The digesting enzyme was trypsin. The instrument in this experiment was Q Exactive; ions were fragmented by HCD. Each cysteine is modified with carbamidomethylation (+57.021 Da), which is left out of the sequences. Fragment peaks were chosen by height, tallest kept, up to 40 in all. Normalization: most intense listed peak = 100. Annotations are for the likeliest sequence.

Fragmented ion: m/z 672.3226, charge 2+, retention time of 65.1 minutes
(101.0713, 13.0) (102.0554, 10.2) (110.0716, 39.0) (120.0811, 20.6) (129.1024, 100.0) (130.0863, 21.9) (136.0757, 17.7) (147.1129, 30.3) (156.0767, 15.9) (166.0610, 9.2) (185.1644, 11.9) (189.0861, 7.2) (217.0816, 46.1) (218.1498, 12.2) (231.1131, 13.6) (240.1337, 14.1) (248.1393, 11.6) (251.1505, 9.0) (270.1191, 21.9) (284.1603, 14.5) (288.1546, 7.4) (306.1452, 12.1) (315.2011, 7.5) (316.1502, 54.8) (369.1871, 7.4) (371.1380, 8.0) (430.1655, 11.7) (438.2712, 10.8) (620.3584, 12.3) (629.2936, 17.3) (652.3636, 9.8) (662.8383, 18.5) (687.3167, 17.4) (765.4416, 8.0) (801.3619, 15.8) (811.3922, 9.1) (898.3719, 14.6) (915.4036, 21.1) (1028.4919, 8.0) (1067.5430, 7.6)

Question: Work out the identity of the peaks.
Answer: 110.0716 imm(H), 120.0811 imm(F), 156.0767 y1, 189.0861 a2, 217.0816 b2, 270.1191 y2, 288.1546 a3, 316.1502 b3, 369.1871 y3, 687.3167 y7, 801.3619 y8, 898.3719 y9-NH3, 915.4036 y9, 1028.4919 y10

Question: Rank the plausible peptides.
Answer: TDVINNGGGFVNH
P(correct): 0.99